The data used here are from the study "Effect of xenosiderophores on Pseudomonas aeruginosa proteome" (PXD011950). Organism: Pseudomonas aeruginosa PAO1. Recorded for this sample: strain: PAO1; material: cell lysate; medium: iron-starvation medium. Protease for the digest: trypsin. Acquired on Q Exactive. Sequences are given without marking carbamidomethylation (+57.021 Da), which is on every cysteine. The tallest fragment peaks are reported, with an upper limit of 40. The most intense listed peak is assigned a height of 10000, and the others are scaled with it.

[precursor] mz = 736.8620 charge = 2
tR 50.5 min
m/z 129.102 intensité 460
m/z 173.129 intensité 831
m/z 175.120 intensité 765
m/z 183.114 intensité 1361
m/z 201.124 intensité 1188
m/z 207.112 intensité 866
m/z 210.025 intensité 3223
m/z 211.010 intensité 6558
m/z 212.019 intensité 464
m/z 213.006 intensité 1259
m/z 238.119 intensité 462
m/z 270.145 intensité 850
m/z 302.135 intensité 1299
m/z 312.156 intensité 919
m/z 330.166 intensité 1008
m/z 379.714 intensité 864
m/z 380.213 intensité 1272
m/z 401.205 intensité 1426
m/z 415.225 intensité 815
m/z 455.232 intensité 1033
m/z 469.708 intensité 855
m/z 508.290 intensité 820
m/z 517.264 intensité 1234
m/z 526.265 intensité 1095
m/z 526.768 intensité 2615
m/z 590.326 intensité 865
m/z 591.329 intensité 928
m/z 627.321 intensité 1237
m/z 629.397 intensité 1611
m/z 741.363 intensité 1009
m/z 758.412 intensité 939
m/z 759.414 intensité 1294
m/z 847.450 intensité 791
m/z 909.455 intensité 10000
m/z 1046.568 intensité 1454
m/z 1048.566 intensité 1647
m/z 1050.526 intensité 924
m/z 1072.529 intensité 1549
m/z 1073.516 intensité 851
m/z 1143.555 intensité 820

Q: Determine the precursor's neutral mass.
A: 1471.709 Da [(m/z − 1.00728) × 2].

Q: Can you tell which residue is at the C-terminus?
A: Arginine, R.

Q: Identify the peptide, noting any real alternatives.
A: VTEAYPANPNGSPR
Assignment confidence: firm

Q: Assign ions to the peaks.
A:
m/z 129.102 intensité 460 [?]
m/z 173.129 intensité 831 [a2]
m/z 175.120 intensité 765 [y1]
m/z 183.114 intensité 1361 [b2-H2O]
m/z 201.124 intensité 1188 [b2]
m/z 207.112 intensité 866 [?]
m/z 210.025 intensité 3223 [?]
m/z 211.010 intensité 6558 [?]
m/z 212.019 intensité 464 [?]
m/z 213.006 intensité 1259 [?]
m/z 238.119 intensité 462 [?]
m/z 270.145 intensité 850 [?]
m/z 302.135 intensité 1299 [int TEA]
m/z 312.156 intensité 919 [b3-H2O]
m/z 330.166 intensité 1008 [b3]
m/z 379.714 intensité 864 [?]
m/z 380.213 intensité 1272 [?]
m/z 401.205 intensité 1426 [b4]
m/z 415.225 intensité 815 [?]
m/z 455.232 intensité 1033 [y9++]
m/z 469.708 intensité 855 [?]
m/z 508.290 intensité 820 [?]
m/z 517.264 intensité 1234 [?]
m/z 526.265 intensité 1095 [?]
m/z 526.768 intensité 2615 [?]
m/z 590.326 intensité 865 [?]
m/z 591.329 intensité 928 [?]
m/z 627.321 intensité 1237 [y6]
m/z 629.397 intensité 1611 [?]
m/z 741.363 intensité 1009 [y7]
m/z 758.412 intensité 939 [?]
m/z 759.414 intensité 1294 [?]
m/z 847.450 intensité 791 [?]
m/z 909.455 intensité 10000 [y9]
m/z 1046.568 intensité 1454 [?]
m/z 1048.566 intensité 1647 [?]
m/z 1050.526 intensité 924 [?]
m/z 1072.529 intensité 1549 [y10]
m/z 1073.516 intensité 851 [?]
m/z 1143.555 intensité 820 [y11]

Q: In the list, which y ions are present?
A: y1, y6, y7, y9, y10 and y11.